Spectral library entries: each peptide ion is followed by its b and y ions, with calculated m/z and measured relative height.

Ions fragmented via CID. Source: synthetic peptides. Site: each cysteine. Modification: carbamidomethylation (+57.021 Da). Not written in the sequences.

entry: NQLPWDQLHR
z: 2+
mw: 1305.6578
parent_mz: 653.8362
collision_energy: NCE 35
ms2:
- [243.109, 19, "b_2"]
- [312.178, 2, "y_2"]
- [356.193, 25, "b_3"]
- [425.262, 2, "y_3"]
- [476.243, 6, "y_7^2"]
- [532.785, 19, "y_8^2"]
- [553.320, 11, "y_4"]
- [596.815, 4, "y_9^2"]
- [639.325, 4, "b_5"]
- [668.347, 6, "y_5"]
- [754.352, 3, "b_6"]
- [854.427, 3, "y_6"]
- [951.480, 100, "y_7"]
- [995.495, 2, "b_8"]
- [1064.564, 15, "y_8"]
- [1132.553, 5, "b_9"]

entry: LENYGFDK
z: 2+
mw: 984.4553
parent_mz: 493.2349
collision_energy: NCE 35
ms2:
- [243.134, 27, "b_2"]
- [262.140, 2, "y_2"]
- [357.177, 5, "b_3"]
- [409.208, 2, "y_3"]
- [466.230, 14, "y_4"]
- [520.240, 3, "b_4"]
- [629.293, 12, "y_5"]
- [743.336, 100, "y_6"]
- [839.357, 4, "b_7"]
- [872.378, 12, "y_7"]

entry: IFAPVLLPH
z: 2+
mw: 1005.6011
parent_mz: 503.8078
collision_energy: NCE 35
ms2:
- [253.130, 7, "y_2"]
- [261.160, 66, "b_2"]
- [332.197, 61, "b_3"]
- [338.213, 26, "y_6^2"]
- [366.214, 11, "y_3"]
- [373.732, 54, "y_7^2"]
- [429.250, 2, "b_4"]
- [447.266, 11, "y_8^2"]
- [479.298, 7, "y_4"]
- [528.318, 4, "b_5"]
- [578.366, 3, "y_5"]
- [641.402, 9, "b_6"]
- [675.419, 100, "y_6"]
- [746.456, 79, "y_7"]
- [754.486, 5, "b_7"]
- [893.524, 4, "y_8"]

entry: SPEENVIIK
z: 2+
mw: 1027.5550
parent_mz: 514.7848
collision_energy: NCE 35
ms2:
- [147.113, 2, "y_1"]
- [185.092, 12, "b_2"]
- [260.197, 12, "y_2"]
- [314.135, 6, "b_3"]
- [358.221, 4, "y_6^2"]
- [373.281, 14, "y_3"]
- [422.742, 24, "y_7^2"]
- [443.177, 10, "b_4"]
- [471.269, 100, "y_8^2"]
- [472.349, 12, "y_4"]
- [557.220, 6, "b_5"]
- [586.392, 47, "y_5"]
- [656.289, 10, "b_6"]
- [715.435, 29, "y_6"]
- [769.373, 10, "b_7"]
- [844.477, 43, "y_7"]
- [882.457, 12, "b_8"]

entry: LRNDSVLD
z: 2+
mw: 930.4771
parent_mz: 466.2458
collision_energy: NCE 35
ms2:
- [134.045, 2, "y_1"]
- [247.129, 34, "y_2"]
- [270.192, 2, "b_2"]
- [343.185, 7, "b_6^2"]
- [346.197, 3, "y_3"]
- [384.235, 2, "b_3"]
- [399.727, 100, "b_7^2"]
- [409.704, 5, "y_7^2"]
- [433.229, 7, "y_4"]
- [499.262, 2, "b_4"]
- [586.294, 3, "b_5"]
- [662.299, 2, "y_6"]
- [685.363, 82, "b_6"]
- [798.447, 24, "b_7"]

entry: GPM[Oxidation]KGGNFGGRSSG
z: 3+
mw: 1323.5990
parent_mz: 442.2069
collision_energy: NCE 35
ms2:
- [155.081, 2, "b_2"]
- [260.627, 9, "y_6^2"]
- [302.117, 1, "b_3"]
- [329.652, 5, "b_7^2"]
- [334.162, 25, "y_7^2"]
- [391.183, 7, "y_8^2"]
- [403.187, 10, "b_8^2"]
- [406.204, 2, "y_4"]
- [430.212, 9, "b_4"]
- [431.697, 3, "b_9^2"]
- [463.226, 28, "y_5"]
- [487.233, 3, "b_5"]
- [512.252, 16, "y_11^2"]
- [520.247, 100, "y_6"]
- [538.259, 1, "b_11^2"]
- [544.255, 5, "b_6"]
- [581.775, 2, "b_12^2"]
- [585.770, 26, "y_12^2"]
- [625.291, 3, "b_13^2"]
- [658.298, 10, "b_7"]
- [667.316, 16, "y_7"]
- [805.366, 2, "b_8"]

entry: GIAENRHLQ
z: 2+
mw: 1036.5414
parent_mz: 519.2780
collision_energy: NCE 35
ms2:
- [147.076, 2, "y_1"]
- [171.113, 5, "b_2"]
- [242.150, 5, "b_3"]
- [260.160, 15, "y_2"]
- [334.185, 4, "y_5^2"]
- [371.193, 4, "b_4"]
- [389.701, 29, "b_7^2"]
- [397.219, 6, "y_3"]
- [398.707, 9, "y_6^2"]
- [434.225, 49, "y_7^2"]
- [446.243, 100, "b_8^2"]
- [485.235, 2, "b_5"]
- [490.767, 3, "y_8^2"]
- [553.320, 3, "y_4"]
- [641.337, 8, "b_6"]
- [667.363, 19, "y_5"]
- [778.395, 39, "b_7"]
- [796.406, 10, "y_6"]
- [867.443, 13, "y_7"]
- [891.480, 32, "b_8"]